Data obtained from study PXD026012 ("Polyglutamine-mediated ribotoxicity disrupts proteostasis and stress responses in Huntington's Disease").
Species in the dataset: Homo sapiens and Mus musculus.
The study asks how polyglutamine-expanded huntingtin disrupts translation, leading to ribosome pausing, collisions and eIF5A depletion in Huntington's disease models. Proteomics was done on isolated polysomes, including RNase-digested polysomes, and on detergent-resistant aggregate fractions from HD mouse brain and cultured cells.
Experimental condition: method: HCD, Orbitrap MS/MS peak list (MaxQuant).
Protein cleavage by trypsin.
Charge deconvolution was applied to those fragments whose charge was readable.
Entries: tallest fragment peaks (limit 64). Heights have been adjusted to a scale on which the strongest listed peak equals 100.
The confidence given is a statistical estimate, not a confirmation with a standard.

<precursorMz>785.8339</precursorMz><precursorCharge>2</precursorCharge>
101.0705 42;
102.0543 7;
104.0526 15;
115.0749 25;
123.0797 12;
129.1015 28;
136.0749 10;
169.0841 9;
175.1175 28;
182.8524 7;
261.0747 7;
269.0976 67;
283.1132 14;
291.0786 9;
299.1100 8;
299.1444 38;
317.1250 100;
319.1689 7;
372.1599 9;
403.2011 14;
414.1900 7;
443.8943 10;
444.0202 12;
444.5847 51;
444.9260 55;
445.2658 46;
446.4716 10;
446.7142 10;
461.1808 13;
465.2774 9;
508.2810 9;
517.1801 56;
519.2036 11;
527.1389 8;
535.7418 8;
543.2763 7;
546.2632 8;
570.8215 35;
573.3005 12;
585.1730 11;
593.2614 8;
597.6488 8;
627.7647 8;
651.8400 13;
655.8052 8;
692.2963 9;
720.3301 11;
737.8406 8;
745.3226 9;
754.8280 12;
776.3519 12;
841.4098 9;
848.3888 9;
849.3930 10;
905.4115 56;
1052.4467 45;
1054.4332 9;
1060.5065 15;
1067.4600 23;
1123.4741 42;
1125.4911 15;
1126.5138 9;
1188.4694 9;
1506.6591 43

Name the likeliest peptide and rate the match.
MGQMAM[+15.9949]GGAM[+15.9949]GINNR, almost certain, 99%

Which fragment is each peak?
101.0705: immonium Q, 104.0526: immonium M, 175.1175: y1, 299.1100: b3-H2O, 317.1250: b3, 403.2011: y3, 519.2036: b5, 573.3005: y5, 627.7647: y12²⁺, 720.3301: y6, 848.3888: y8, 905.4115: y9, 1052.4467: y10, 1123.4741: y11

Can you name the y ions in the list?
y1, y3, y5, y6, y8, y9, y10, y11 and y12.

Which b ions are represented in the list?
b3 and b5.